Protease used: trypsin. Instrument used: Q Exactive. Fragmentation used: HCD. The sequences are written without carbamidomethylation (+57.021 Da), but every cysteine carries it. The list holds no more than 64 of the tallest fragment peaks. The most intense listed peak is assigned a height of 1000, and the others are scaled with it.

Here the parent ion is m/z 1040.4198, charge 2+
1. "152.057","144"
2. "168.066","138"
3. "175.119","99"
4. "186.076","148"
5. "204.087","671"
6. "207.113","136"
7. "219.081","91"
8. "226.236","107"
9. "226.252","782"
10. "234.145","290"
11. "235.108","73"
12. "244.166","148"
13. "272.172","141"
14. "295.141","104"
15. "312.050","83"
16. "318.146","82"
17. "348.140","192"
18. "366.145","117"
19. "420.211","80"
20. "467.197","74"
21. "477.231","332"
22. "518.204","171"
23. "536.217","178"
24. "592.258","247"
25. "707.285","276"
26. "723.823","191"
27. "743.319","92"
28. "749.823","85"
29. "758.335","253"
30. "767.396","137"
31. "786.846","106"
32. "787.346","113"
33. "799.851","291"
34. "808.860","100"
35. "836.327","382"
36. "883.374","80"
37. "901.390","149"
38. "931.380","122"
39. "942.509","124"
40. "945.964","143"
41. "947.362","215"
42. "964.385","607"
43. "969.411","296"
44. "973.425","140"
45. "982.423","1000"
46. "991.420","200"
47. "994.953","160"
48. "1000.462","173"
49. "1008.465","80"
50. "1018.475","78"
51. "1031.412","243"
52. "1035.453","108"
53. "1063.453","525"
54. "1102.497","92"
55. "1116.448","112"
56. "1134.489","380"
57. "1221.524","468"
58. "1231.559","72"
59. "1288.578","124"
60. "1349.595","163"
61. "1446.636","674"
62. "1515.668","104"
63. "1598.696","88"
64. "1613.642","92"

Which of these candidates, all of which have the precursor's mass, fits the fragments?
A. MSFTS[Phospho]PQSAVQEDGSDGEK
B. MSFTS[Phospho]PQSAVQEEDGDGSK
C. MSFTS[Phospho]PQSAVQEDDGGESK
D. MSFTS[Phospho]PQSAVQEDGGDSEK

C, namely MSFTS[Phospho]PQSAVQEDDGGESK. b and y ion matches: 16 for A, 16 for B, 19 for C and 16 for D.

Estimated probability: 0.99
Fragment annotation: internal SF-CO at 207.113, b2 at 219.081, y2 at 234.145, internal SF at 235.108, b3-H2O at 348.140, b3 at 366.145, y4 at 420.211, b4 at 467.197, y5 at 477.231, b5-H3PO4 at 536.217, y6 at 592.258, y7 at 707.285, y14^2 at 723.823, y15-H3PO4^2 at 758.335, y16-H3PO4^2 at 808.860, y8 at 836.327, y17^2 at 931.380, y9-NH3 at 947.362, y9 at 964.385, parent-H3PO4^2 at 991.420, b10-H3PO4 at 1018.475, parent-H2O^2 at 1031.412, y10 at 1063.453, b10 at 1116.448, y11 at 1134.489, y12 at 1221.524, y13 at 1349.595, y14 at 1446.636, y15-H3PO4 at 1515.668, y15 at 1613.642